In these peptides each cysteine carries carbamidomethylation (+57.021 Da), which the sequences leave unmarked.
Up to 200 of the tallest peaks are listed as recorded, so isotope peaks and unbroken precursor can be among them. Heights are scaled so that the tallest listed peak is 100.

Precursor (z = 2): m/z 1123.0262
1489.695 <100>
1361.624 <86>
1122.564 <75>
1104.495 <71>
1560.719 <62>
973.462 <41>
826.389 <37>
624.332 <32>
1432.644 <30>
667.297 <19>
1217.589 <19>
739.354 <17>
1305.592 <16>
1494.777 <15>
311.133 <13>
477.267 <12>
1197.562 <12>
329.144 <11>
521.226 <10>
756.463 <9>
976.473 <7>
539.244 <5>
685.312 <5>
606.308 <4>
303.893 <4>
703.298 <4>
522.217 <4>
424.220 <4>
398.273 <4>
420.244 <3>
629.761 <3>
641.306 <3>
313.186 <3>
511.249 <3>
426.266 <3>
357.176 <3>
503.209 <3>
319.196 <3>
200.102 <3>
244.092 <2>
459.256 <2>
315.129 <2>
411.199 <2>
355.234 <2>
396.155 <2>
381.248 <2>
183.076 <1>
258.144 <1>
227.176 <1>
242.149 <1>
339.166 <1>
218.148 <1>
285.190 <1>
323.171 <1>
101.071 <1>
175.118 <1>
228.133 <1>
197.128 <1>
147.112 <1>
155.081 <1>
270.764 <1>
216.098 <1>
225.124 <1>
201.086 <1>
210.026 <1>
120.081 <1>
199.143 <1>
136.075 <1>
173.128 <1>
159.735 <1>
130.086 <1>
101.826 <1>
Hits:
1) EAQLNEAGAGSIMFSDFGTTAK [99%]
Modifications: none | Molecular formula: C96H149N25O35S | Theoretical neutral mass: 2244.0369 Da | Precursor mass error: +0.4 ppm
Ions assigned: y15 = 1489.695; y13 = 1361.624; y10 = 1104.495; y16 = 1560.719; y9 = 973.462; y8 = 826.389; y6 = 624.332; b6-H2O = 667.297; y11 = 1217.589; y7 = 739.354; b3-H2O = 311.133; y5 = 477.267; b3 = 329.144; b5-NH3 = 539.244; b6 = 685.312; b4-H2O = 424.220; y4 = 420.244; int. AQL = 313.186; int. LNE = 357.176; y3 = 319.196; int. AQ = 200.102; int. NE = 244.092; y5-H2O = 459.256; int. NEA = 315.129; b2-H2O = 183.076; int. GSI = 258.144; int. QL = 242.149; int. LNE-H2O = 339.166; y2 = 218.148; imm Q = 101.071; int. LN = 228.133; y1 = 147.112; int. AGS = 216.098; b2 = 201.086; imm F = 120.081; y1-NH3 = 130.086

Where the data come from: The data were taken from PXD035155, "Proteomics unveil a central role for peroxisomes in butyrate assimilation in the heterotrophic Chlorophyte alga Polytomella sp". Organism: Polytomella sp. SAG 198.80. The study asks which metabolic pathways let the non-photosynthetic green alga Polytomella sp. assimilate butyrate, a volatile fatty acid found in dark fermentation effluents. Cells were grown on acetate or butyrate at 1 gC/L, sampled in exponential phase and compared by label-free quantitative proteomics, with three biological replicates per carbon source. Recorded for this sample: strain: SAG 198.80; material: cells; medium: HBP medium with butyrate (1 gC/L); time: exponential growth phase. Proteolysis was carried out with trypsin. Instrument of acquisition: Q Exactive HF.